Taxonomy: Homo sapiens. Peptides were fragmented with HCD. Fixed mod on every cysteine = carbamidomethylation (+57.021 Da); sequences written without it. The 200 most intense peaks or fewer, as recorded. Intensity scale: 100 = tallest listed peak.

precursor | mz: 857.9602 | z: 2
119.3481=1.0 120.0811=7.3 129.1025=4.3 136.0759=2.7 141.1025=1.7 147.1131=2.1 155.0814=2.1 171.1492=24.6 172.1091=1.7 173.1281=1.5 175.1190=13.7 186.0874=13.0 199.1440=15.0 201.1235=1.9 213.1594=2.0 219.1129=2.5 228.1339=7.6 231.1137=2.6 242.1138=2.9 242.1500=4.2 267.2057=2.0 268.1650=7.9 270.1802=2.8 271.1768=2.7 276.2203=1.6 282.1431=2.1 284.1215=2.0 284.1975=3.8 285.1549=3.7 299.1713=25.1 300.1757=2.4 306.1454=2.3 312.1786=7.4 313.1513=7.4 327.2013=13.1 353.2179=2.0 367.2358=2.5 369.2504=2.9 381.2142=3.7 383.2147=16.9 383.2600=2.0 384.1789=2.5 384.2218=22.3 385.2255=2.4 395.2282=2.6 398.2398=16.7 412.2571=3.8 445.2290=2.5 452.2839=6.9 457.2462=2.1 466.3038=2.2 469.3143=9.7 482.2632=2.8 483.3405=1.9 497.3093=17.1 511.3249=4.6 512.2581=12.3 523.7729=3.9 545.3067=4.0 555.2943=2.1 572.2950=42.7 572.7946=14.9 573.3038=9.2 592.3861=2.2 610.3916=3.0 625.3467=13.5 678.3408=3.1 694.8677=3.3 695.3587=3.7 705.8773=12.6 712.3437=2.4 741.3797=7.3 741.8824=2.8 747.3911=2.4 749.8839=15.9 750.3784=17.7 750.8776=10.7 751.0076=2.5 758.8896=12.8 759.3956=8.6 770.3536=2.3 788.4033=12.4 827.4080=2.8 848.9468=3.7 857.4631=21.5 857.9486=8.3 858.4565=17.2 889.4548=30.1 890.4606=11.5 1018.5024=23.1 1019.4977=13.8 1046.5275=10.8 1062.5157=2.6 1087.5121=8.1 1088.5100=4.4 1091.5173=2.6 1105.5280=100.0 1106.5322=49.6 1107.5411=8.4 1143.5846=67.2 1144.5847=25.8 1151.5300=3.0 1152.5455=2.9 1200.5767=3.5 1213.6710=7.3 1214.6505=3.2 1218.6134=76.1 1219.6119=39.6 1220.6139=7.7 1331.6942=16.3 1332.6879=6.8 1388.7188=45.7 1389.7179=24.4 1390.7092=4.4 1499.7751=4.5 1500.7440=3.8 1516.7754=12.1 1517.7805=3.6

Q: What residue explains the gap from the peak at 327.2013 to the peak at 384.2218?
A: Between the peaks lies a gap of 57.0205, matching glycine (G), for which the residue mass is 57.0215.

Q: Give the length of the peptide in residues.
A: The peptide has 15 residues.

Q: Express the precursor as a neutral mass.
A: 1713.906 Da. Working: subtract the proton mass 1.00728 from the m/z, then multiply by 2.

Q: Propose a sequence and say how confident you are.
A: VVQGLLSETYLEAHR, secure, 99%

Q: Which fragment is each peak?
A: 175.12 is y1 | 312.18 is y2 | 383.21 is y3 | 512.26 is y4 | 625.35 is y5 | 788.40 is y6 | 889.45 is y7 | 445.23 is y7²⁺ | 1018.50 is y8 | 1105.53 is y9 | 1218.61 is y10 | 1331.69 is y11 | 1388.72 is y12 | 694.87 is y12²⁺ | 1516.78 is y13 | 758.89 is y13²⁺ | 199.14 is b2 | 327.20 is b3 | 384.22 is b4 | 497.31 is b5 | 610.39 is b6 | 1087.51 is y9-H2O | 749.88 is y13-H2O²⁺ | 750.38 is y13-NH3²⁺ | 592.39 is b6-H2O | 171.15 is a2 | 469.31 is a5 | 848.95 is precursor-H2O²⁺ | 173.13 is int. LS-CO | 186.09 is int. QG | 201.12 is int. LS | 228.13 is int. VQ | 284.20 is int. GLL | 285.15 is int. VQG | 299.17 is int. QGL | 398.24 is int. VQGL | 412.26 is int. QGLL | 136.08 is imm Y | 300.18 is int. QGL 13C | 385.23 is b4 13C | 750.88 is y13-NH3²⁺ 13C | 759.40 is y13²⁺ 13C | 890.46 is y7 13C | 1019.50 is y8 13C | 1088.51 is y9-H2O 13C | 1106.53 is y9 13C | 1107.54 is y9 13C2 | 1219.61 is y10 13C | 1220.61 is y10 13C2 | 1332.69 is y11 13C | 1389.72 is y12 13C | 1390.71 is y12 13C2 | 1517.78 is y13 13C

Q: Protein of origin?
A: DNA replication licensing factor MCM7 (MCM7, P33993), residues 288 to 302.

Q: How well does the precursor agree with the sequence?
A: The m/z calculates to 857.9598, so the error is +0.5 ppm.

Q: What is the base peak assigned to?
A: m/z 1105.5280: y9, the last 9 residues (SETYLEAHR), charge 1+.

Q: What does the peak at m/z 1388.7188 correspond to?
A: m/z 1388.7188 corresponds to y12, i.e. the last 12 residues (GLLSETYLEAHR), charge 1+.